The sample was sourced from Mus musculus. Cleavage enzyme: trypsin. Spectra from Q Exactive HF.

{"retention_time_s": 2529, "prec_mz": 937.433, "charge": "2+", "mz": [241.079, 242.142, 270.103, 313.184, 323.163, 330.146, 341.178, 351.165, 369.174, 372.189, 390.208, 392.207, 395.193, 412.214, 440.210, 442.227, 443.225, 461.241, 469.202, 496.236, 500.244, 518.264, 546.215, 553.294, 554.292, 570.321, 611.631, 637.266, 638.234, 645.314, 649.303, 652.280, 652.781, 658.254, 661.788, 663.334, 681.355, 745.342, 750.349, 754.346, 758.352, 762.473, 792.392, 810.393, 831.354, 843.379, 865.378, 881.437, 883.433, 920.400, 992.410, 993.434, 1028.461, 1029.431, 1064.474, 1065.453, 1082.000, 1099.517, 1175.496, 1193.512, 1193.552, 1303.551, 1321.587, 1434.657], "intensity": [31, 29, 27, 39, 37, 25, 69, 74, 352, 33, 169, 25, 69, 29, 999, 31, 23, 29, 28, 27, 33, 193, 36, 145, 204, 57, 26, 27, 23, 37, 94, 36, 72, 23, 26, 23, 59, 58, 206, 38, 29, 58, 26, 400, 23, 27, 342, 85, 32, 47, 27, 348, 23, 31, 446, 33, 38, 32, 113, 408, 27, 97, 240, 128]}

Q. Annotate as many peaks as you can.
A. 270.10 (b3), 313.18 (internal-ALQ), 341.18 (a4), 351.17 (b4-H2O), 369.17 (b4), 390.21 (y4), 412.21 (a5), 440.21 (b5), 442.23 (internal-ALQE), 518.26 (y5), 553.29 (b6), 649.30 (y6), 652.28 (y12-H2O++), 652.78 (y12-NH3++), 663.33 (b7-H2O), 681.36 (b7), 750.35 (y7), 792.39 (b8-H2O), 810.39 (b8), 865.38 (y8), 881.44 (b9), 993.43 (y9), 1064.47 (y10), 1175.50 (y11-H2O), 1193.51 (y11), 1303.55 (y12-H2O), 1434.66 (y13)

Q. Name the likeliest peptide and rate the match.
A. (pyro)-QGTVALQEAQDTMQGTGR (confidence 0.99)

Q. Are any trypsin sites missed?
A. No, none.

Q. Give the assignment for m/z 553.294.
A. That's b6 at m/z 553.294, in other words the first 6 residues (QGTVAL), charge 1+.